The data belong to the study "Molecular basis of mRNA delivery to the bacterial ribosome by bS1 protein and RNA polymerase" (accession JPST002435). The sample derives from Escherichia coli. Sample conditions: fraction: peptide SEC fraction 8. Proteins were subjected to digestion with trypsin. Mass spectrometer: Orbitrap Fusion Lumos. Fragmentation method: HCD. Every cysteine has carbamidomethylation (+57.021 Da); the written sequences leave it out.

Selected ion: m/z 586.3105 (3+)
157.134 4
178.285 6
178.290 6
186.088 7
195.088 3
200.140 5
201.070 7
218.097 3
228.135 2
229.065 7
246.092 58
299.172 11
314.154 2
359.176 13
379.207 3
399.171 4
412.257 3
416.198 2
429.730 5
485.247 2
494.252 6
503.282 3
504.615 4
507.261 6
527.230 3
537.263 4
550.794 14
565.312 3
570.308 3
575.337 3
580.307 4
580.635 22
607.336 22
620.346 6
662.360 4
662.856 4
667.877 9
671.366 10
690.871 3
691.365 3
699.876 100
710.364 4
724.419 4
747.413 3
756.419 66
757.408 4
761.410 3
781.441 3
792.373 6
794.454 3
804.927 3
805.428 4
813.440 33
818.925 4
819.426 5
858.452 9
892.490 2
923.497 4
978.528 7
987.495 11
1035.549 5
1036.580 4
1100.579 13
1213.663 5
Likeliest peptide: no reliable match
Neutral mass: 1755.910 Da